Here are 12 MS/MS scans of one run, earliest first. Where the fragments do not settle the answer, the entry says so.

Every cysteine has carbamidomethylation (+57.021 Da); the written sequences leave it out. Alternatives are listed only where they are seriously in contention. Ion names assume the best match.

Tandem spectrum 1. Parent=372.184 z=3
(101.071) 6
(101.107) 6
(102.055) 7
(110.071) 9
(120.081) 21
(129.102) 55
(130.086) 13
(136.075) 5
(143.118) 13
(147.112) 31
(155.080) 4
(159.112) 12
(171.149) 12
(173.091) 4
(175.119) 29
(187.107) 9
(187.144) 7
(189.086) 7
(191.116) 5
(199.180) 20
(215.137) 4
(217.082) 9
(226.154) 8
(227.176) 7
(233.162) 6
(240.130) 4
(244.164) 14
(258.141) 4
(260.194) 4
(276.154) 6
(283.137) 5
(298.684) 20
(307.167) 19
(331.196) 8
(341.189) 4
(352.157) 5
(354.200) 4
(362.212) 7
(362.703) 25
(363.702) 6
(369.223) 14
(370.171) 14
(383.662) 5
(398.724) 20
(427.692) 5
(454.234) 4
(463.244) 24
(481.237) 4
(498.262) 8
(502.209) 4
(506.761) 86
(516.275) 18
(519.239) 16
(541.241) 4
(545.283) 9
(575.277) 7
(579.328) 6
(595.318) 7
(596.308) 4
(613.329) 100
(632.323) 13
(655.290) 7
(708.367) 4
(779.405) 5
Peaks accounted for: 175.12 [y1 +R], 541.24 [y4 +HND], 655.29 [y5 +N], 427.69 [y7^2 +AQ], 383.66 [y6-NH3^2], 233.16 [a2], 101.07 [imm. Q], 110.07 [imm. H], 120.08 [imm. F]
ID: LFAQNHNDR [80%]
Measured neutral mass: 1113.530 Da

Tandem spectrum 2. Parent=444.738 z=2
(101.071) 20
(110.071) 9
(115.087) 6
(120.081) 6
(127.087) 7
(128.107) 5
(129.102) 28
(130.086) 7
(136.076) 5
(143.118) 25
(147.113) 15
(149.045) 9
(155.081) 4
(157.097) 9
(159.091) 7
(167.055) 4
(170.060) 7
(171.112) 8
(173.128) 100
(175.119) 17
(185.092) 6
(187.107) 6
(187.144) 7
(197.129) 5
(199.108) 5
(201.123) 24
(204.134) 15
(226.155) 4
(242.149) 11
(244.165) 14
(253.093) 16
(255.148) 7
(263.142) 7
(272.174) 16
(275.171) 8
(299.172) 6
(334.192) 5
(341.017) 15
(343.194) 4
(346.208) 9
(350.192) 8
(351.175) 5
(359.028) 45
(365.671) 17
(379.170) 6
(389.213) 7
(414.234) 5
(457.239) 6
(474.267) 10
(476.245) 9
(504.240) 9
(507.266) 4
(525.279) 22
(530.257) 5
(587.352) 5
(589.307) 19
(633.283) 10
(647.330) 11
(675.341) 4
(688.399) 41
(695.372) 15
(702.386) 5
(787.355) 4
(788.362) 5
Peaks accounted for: 175.12 [y1 +R], 589.31 [y5], 702.39 [y6 +I], 272.17 [a2], 101.07 [imm. Q], 159.09 [imm. W]
ID: WIQQTGR [75%]
Measured neutral mass: 887.461 Da
Probable co-eluting peptide: VGPEDVDR [z=2] - 157.10 [b2], 389.21 [y3], 504.24 [y4], 633.28 [y5], 787.36 [y7]

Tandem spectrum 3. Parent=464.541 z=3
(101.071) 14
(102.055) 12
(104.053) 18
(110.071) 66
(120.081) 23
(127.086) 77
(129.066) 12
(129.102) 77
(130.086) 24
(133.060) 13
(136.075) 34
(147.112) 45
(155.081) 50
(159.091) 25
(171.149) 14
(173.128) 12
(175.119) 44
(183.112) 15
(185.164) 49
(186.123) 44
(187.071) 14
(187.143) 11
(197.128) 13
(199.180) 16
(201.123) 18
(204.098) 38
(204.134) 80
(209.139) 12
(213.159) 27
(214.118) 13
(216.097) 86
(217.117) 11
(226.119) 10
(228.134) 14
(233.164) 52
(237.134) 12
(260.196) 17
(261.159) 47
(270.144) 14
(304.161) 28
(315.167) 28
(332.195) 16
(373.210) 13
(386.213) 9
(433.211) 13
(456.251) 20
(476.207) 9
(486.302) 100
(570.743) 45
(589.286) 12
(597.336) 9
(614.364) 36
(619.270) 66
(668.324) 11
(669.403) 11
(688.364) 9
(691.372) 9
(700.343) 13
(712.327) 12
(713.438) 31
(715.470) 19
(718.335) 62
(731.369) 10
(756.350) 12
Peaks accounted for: 175.12 [y1 +R], 433.21 [y4 +GSN], 756.35 [y6 +HW], 570.74 [y10^2], 619.27 [y11^2 +P], 155.08 [b2 +GP], 127.09 [a2], 110.07 [imm. H], 159.09 [imm. W]
ID: GPPPGDDHWGSNR [90%]
Backbone bonds with an ion: 5 of 12
Measured neutral mass: 1390.601 Da
Residues the ladder does not order: G1-P2, P4-D7, H8-W9, G10-N12

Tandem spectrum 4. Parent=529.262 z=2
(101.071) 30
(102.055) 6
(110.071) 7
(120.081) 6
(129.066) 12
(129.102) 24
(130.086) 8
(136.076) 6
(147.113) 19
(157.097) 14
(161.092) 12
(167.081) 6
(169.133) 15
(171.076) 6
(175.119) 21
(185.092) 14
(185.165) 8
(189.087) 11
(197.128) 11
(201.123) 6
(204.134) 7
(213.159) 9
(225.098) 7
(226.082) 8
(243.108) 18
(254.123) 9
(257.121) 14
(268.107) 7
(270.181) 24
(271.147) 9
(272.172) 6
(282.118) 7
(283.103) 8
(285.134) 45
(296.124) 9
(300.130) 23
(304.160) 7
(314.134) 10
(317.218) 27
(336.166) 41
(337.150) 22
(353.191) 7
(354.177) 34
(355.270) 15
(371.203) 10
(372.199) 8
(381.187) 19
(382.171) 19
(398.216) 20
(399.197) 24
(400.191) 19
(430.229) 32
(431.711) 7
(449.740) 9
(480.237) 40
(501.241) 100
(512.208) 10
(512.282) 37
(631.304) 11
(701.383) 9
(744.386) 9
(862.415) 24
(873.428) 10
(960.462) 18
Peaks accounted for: 175.12 [y1 +R], 304.16 [y2 +E], 631.30 [y5 +TPE], 744.39 [y6 +L], 873.43 [y7 +E], 960.46 [y8 +S], 185.09 [b2 +PS], 314.13 [b3 +E], 257.12 [y4-NH3^2], 167.08 [b2-H2O], 296.12 [b3-H2O], 157.10 [a2], 102.06 [imm. E]
ID: PSELTPEER [90%]
Backbone bonds with an ion: 6 of 8
Measured neutral mass: 1056.509 Da
Residues the ladder does not order: T5-E7

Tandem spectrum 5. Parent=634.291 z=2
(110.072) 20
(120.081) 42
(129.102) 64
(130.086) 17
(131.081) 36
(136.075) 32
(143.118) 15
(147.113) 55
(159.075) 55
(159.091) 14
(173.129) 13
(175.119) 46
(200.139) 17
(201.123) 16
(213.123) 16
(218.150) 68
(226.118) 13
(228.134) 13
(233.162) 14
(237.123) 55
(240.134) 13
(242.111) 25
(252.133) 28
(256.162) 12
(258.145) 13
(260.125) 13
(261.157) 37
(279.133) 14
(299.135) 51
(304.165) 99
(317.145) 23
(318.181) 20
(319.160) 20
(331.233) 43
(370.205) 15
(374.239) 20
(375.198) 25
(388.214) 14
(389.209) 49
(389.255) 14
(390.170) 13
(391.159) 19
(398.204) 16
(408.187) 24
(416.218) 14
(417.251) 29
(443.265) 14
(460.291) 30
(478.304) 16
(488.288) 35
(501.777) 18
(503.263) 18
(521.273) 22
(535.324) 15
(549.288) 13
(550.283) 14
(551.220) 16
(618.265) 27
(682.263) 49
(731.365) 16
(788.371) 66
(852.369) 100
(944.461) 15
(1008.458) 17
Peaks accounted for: 175.12 [y1 +R], 551.22 [y4 +M(+15.99)ND], 682.26 [y5 +M], 852.37 [y7 +GI], 1008.46 [y9 +GV], 159.08 [b2 +SA], 260.13 [b3 +T], 317.15 [b4 +G], 618.27 [y5-CH4SO], 788.37 [y7-CH4SO], 944.46 [y9-CH4SO], 242.11 [b3-H2O], 299.14 [b4-H2O], 398.20 [b5-H2O], 131.08 [a2], 240.13 [TGV-H2O internal], 258.15 [TGV internal]
ID: SATGVGIMM(+15.99)NDR [90%] or SATGVGIM(+15.99)MNDR [5%]
Backbone bonds with an ion: 7 of 11
Measured neutral mass: 1266.567 Da
Residues the ladder does not order: S1-A2, G6-I7, M9-D11

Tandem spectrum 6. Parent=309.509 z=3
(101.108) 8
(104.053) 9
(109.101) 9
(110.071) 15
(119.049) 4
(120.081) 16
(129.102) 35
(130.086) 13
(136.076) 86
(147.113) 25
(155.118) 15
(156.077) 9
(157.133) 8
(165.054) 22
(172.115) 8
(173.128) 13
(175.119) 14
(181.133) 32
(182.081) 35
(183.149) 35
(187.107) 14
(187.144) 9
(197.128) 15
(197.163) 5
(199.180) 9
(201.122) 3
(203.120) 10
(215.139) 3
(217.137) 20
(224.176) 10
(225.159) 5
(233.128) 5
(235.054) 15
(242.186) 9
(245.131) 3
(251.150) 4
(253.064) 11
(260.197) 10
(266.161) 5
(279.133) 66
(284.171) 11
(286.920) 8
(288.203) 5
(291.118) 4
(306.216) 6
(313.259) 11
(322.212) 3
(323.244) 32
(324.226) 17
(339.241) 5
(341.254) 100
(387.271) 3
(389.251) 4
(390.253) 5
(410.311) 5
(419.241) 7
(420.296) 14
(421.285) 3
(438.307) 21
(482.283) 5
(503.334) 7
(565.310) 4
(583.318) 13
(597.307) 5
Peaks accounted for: 147.11 [y1 +K], 284.17 [y2 +H], 583.32 [y5 +ALD], 129.10 [y1-H2O], 130.09 [y1-NH3], 266.16 [y2-H2O], 565.31 [y5-H2O], 203.12 [a2], 101.11 [imm. K], 104.05 [imm. M], 110.07 [imm. H]
ID: VMIALDHK [90%]
Backbone bonds with an ion: 3 of 7
Measured neutral mass: 925.505 Da
Residues the ladder does not order: V1-I3, A4-D6

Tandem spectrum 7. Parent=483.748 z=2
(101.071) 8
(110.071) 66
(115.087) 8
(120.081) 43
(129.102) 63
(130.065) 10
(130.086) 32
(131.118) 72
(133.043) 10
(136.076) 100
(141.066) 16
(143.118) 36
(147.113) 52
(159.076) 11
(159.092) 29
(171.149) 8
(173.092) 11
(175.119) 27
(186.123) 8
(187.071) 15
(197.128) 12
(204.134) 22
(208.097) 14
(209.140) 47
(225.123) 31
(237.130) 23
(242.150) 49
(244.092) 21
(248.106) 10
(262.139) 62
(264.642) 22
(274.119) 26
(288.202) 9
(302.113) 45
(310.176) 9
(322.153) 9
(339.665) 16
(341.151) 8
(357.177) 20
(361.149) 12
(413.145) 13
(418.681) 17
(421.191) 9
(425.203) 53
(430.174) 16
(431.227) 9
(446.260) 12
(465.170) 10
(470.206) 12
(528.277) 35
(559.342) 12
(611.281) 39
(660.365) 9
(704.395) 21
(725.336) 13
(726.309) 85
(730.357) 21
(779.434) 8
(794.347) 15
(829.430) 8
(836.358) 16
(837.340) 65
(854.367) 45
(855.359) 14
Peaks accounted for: 147.11 [y1 +K], 310.18 [y2 +Y], 470.21 [y3 +C], 730.36 [y5 +FL], 829.43 [y6 +V], 129.10 [y1-H2O], 130.09 [y1-NH3], 209.14 [a2], 421.19 [FLC internal], 110.07 [imm. H], 120.08 [imm. F], 133.04 [imm. C(cam)], 136.08 [imm. Y]
ID: HVFLCYK [99%]
Backbone bonds with an ion: 5 of 6
Measured neutral mass: 965.481 Da
Residues the ladder does not order: F3-L4

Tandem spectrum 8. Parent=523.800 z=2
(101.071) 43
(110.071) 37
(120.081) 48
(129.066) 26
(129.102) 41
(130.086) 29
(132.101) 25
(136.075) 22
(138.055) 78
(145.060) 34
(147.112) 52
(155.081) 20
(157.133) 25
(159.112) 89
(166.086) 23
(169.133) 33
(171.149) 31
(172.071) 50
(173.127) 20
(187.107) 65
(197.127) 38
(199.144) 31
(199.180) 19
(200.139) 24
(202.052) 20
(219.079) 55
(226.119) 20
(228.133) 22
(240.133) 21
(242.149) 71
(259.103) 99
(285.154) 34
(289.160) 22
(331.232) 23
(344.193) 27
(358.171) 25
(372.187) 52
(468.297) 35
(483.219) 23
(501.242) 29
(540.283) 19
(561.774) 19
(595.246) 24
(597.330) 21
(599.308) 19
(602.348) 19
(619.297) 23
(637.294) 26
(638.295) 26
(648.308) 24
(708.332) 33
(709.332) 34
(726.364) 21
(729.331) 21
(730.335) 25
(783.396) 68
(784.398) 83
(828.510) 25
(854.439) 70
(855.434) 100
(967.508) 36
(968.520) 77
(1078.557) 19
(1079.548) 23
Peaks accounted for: 147.11 [y1 +K], 602.35 [y5], 828.51 [y7 +LL], 219.08 [b2 +AM(+15.99)], 129.10 [y1-H2O], 130.09 [y1-NH3], 155.08 [b2-CH4SO], 783.40 [b7-H2O], 784.40 [b7-NH3], 101.07 [imm. Q]
ID: AM(+15.99)LLVEQVK [90%]
Backbone bonds with an ion: 3 of 8
Measured neutral mass: 1045.585 Da
Residues the ladder does not order: A1-M2, V5-V8

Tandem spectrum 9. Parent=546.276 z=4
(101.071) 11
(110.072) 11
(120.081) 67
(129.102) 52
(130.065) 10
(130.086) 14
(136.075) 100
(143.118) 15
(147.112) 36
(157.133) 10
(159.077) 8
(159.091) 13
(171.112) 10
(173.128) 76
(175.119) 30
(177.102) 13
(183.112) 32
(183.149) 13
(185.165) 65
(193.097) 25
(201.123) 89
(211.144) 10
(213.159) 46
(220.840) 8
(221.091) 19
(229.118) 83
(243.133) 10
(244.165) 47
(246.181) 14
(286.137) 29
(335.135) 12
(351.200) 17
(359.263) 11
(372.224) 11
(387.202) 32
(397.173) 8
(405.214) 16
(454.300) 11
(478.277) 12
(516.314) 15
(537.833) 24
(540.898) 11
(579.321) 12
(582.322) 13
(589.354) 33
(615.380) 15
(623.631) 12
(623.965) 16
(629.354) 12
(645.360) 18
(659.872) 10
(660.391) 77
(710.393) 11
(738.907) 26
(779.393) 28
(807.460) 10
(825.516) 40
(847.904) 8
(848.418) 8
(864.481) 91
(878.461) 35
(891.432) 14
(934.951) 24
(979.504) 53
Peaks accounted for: 175.12 [y1 +R], 478.28 [y4 +GVF], 847.90 [y14^2], 891.43 [y15^2 +S], 934.95 [y16^2 +S], 623.63 [y16^3], 201.12 [b2 +LS], 645.36 [y6-NH3], 183.11 [b2-H2O], 173.13 [a2], 101.07 [imm. Q], 110.07 [imm. H], 120.08 [imm. F], 623.97 [y16^3 isotope]
ID: LSLSSDQLNHCHQALGVFR [90%]
Backbone bonds with an ion: 6 of 18
Measured neutral mass: 2181.075 Da
Residues the ladder does not order: L1-S2, D6-L15, G16-F18

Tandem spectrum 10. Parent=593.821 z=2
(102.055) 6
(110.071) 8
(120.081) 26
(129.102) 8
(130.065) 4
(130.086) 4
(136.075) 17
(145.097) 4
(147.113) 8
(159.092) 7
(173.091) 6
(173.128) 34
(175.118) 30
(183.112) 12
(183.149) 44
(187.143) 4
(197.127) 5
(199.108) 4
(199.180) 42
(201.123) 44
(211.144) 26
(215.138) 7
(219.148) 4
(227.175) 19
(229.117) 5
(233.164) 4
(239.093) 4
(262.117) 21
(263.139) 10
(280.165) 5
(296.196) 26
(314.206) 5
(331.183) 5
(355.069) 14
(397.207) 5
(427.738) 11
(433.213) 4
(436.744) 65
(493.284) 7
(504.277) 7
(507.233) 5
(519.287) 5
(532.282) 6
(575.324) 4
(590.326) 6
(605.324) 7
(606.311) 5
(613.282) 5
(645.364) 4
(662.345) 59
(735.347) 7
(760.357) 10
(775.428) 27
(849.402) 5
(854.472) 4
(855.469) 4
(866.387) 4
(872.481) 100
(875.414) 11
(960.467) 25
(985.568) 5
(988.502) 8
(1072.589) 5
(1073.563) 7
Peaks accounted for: 147.11 [y1 +K], 397.21 [y3 +SY], 613.28 [y5 +SE], 760.36 [y6 +F], 960.47 [y8 +SL], 227.18 [b2 +IL], 314.21 [b3 +S], 129.10 [y1-H2O], 130.09 [y1-NH3], 296.20 [b3-H2O], 199.18 [a2], 102.06 [imm. E], 120.08 [imm. F], 136.08 [imm. Y]
ID: ILSLFSESYK [99%]
Backbone bonds with an ion: 6 of 9
Measured neutral mass: 1185.627 Da
Residues the ladder does not order: S6-E7, S8-Y9
Probable co-eluting peptide: LSLPLGTTLDR [z=2] - 175.12 [y1], 201.12 [b2], 504.28 [y4], 605.32 [y5], 662.35 [y6], 775.43 [y7], 872.48 [y8], 985.57 [y9]

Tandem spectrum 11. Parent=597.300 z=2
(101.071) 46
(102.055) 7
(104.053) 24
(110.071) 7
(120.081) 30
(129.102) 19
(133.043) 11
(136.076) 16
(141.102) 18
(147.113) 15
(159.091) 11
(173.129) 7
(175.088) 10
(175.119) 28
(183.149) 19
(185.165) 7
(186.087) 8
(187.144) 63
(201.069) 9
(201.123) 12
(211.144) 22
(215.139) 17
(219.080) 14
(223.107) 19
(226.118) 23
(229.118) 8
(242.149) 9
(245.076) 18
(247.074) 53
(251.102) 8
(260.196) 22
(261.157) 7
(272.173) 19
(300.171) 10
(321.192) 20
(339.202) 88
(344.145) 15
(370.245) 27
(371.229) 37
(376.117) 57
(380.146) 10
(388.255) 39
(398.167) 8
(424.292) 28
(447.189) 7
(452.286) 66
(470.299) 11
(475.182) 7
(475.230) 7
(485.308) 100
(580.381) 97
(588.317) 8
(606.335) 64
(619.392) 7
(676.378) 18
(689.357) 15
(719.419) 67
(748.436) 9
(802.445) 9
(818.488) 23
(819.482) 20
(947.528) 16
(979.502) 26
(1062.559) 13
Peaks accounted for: 175.12 [y1 +R], 606.34 [y5], 719.42 [y6 +I], 818.49 [y7 +V], 947.53 [y8 +E], 1062.56 [y9 +D], 247.07 [b2 +MD], 376.12 [b3 +E], 475.18 [b4 +V], 219.08 [a2], 447.19 [a4], 344.15 [DEV internal], 102.06 [imm. E], 104.05 [imm. M], 120.08 [imm. F]
ID: MDEVIGNFLR [99%]
Backbone bonds with an ion: 6 of 9
Measured neutral mass: 1192.585 Da
Residues the ladder does not order: G6-L9

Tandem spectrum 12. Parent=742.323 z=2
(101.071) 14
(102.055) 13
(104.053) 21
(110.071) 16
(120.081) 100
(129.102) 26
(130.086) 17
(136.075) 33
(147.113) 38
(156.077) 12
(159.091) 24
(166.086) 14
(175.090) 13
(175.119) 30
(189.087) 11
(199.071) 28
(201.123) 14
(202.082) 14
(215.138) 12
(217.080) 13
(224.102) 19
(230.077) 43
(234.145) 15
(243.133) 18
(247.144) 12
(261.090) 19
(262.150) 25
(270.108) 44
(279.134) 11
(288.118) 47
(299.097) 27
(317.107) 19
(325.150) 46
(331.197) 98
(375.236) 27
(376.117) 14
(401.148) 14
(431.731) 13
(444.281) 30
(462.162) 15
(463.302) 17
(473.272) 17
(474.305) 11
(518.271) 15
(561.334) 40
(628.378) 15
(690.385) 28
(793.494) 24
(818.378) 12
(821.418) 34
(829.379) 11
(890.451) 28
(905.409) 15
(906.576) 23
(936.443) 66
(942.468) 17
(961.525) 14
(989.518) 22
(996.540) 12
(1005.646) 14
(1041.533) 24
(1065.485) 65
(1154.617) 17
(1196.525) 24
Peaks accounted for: 175.12 [y1 +R], 262.15 [y2 +S], 375.24 [y3 +L], 474.31 [y4 +V], 561.33 [y5 +S], 821.42 [y7 +ME], 936.44 [y8 +D], 1065.49 [y9 +E], 1196.53 [y10 +M], 217.08 [b2 +ES], 288.12 [b3 +A], 199.07 [b2-H2O], 270.11 [b3-H2O], 401.15 [b4-H2O], 102.06 [a1], 189.09 [a2], 376.12 [MED internal], 104.05 [imm. M]
ID: ESAMEDMESVLSR [99%]
Backbone bonds with an ion: 10 of 12
Measured neutral mass: 1482.631 Da
Residues the ladder does not order: E1-S2, M7-E8

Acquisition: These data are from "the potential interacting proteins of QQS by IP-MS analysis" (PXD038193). Species sampled: Arabidopsis thaliana. Anthers at flower stages 12-15 were collected; proteins were immunoprecipitated via the FLAG or GFP tag and analysed by LC-MS/MS on an LTQ instrument. Recorded for this sample: material: anthers; time: flower stage 12-15; genotype: QQS overexpression (35S:QQS-Flag); extract: anti-FLAG immunoprecipitation. The digest was prepared with trypsin. Instrument = LTQ; fragmentation = HCD.